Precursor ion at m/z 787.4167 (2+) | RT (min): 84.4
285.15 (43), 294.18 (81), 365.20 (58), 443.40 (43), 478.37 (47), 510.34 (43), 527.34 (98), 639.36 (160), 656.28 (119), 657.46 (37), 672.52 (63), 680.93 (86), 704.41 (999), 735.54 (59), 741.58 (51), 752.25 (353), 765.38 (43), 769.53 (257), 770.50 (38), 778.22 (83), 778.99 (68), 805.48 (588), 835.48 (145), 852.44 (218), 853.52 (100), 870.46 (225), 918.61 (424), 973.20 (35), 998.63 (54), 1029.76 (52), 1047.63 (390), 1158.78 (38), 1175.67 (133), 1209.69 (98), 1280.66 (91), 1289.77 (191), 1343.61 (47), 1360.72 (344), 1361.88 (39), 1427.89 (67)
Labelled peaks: 294.18 y(2); 365.20 y(3); 478.37 y(4); 704.41 y(6); 805.48 y(7); 918.61 y(8); 1047.63 y(9); 1175.67 y(10); 1289.77 y(11); 1360.72 y(12); 680.93 y(12)++; 285.15 b(3); 527.34 b(5); 656.28 b(6); 769.53 b(7); 870.46 b(8); 1209.69 b(11); 1280.66 b(12); 1427.89 b(13); 1158.78 y(10)-NH3; 1343.61 y(12)-NH3; 510.34 b(5)-NH3; 639.36 b(6)-NH3; 852.44 b(8)-H2O; 778.22 prec-H2O++; 657.46 b(6) isotope; 770.50 b(7) isotope; 853.52 b(8)-H2O isotope; 1361.88 y(12) isotope
Potential peptides:
- [+57.0215]-GVANQELTPELAFK: 45%
- anything else: 55%
Neutral mass: 1572.819 Da

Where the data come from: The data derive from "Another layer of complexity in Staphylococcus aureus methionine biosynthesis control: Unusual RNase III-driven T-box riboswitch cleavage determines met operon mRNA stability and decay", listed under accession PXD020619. The origin of the sample is Staphylococcus aureus subsp. aureus str. Newman. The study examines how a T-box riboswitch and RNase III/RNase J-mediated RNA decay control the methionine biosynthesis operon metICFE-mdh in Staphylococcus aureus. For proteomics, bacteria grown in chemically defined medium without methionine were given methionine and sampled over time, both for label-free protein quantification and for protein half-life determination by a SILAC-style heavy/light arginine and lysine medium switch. Sample details: strain: Newman; material: cells; medium: chemically defined medium without methionine; treatment: methionine addition after methionine deprivation; dose: 10 mM methionine; time: 60 min after methionine addition; method: Orbitrap Elite, label-free. The peptides result from digestion with trypsin. Fragmentation was done with CID. The fragment scans are low resolution (about ±0.5 m/z).